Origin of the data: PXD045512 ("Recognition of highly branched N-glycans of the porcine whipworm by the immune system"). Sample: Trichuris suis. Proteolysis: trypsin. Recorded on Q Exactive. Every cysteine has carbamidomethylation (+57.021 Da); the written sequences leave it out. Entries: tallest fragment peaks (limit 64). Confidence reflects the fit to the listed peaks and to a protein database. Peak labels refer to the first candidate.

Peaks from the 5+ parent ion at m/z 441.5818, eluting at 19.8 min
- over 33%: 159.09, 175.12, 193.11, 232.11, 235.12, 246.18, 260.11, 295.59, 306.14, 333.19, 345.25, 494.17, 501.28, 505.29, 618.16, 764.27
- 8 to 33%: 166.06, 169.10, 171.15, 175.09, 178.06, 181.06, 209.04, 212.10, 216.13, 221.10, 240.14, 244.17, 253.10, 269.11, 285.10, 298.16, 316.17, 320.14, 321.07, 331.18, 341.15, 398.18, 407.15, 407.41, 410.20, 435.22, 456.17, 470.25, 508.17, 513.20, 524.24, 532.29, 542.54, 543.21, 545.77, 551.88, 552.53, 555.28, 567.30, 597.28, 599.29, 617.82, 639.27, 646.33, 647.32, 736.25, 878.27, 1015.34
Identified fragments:
246.18	y2
345.25	y3
505.29	y4
321.07	b2
618.16	b4
878.27	b6
1015.34	b7
508.17	b7++
764.27	b12++
Proposed sequence: CCCHPYHPNEDGTACVVK
How sure: 90%
Elemental formula: C89H134N28O30S4
Calculated mass: 2202.8704 Da
Intensity explained: 19%
Cleavages seen: 8 of 17